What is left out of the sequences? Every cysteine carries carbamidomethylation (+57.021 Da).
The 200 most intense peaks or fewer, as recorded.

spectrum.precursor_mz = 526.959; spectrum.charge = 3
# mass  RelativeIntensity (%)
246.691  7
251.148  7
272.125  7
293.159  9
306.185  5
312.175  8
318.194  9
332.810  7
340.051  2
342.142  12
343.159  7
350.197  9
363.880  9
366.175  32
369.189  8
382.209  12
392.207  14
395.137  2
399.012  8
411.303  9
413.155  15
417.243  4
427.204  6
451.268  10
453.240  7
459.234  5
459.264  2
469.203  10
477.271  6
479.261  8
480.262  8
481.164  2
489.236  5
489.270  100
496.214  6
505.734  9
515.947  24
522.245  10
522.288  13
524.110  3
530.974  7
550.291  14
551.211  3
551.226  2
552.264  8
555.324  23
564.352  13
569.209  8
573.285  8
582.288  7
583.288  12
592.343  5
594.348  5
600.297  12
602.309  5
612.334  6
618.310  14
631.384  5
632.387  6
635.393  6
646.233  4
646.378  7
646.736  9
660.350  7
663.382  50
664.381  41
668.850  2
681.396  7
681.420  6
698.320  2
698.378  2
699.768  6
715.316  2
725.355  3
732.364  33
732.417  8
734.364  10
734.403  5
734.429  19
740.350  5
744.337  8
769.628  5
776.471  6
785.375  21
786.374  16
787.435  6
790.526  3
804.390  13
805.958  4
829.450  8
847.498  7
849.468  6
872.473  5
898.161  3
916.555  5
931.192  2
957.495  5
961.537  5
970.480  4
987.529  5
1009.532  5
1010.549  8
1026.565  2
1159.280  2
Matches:
* IHDLIALANEPSSAK 90%
Modified residues: none
Formula: C69H115N19O23
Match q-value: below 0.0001
Neutral mass: 1577.855 Da
Residues the ladder does not order: I1-H2, S12-K15
Fragment ions: b2 251.148, int. PSS 272.125, int. PSSA 343.159, b3 366.175, y4 392.207, a4 451.268, b4 479.261, y5 489.270, a5 564.352, b5 592.343, y6-H2O 600.297, y6 618.310, b6 663.382, b6 13C 664.381, y7-NH3 715.316, y7 732.364, b7 776.471, y8-H2O 785.375, y8-H2O 13C 786.374, b8 847.498, b9 961.537, y10-NH3 970.480, y10 987.529

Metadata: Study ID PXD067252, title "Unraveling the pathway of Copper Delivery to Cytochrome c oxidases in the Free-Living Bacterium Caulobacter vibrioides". Source species: Caulobacter vibrioides NA1000. The sample: strain: NA1000; material: whole cells. Protease used: trypsin. The spectra were recorded on timsTOF Pro.